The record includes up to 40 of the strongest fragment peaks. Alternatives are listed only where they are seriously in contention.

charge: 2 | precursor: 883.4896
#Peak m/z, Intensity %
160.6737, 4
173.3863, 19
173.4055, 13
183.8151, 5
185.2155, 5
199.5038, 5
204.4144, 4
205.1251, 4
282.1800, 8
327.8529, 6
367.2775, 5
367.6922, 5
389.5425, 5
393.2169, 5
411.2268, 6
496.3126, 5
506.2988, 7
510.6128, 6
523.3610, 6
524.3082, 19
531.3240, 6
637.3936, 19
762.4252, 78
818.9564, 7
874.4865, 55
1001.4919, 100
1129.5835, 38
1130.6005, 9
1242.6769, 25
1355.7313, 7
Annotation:
1001.4919 → y8
1129.5835 → y9 +K
1242.6769 → y10 +L
762.4252 → y13 2+ +PAL
411.2268 → b4
524.3082 → b5 +L
637.3936 → b6 +L
393.2169 → b4-H2O
506.2988 → b5-H2O
496.3126 → a5
874.4865 → precursor-H2O 2+
282.1800 → internal LPA
523.3610 → internal PALLK
Best hit: ELPALLKPETEEQLR [90%]
Modified residues: none | Calculated monoisotopic mass: 1764.9622 Da | Precursor mass error: +1.4 ppm | Bond coverage: 5 of 14 | Source protein: D-alanine--D-alanine ligase (ddl, A0A0D8FRK4) | Taxon: Ferrimicrobium acidiphilum | Observed mass: 1764.965 Da

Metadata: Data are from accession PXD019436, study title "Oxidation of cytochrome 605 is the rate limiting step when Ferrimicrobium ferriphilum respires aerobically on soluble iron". The specimen is from Ferrimicrobium acidiphilum DSM 19497. Experimental condition: run type: fraction series; strain: DSM 19497; material: cells; fraction: basic reverse phase fraction 08. Digestion: trypsin. Peptides were fragmented with HCD and the spectra were recorded on Orbitrap Fusion.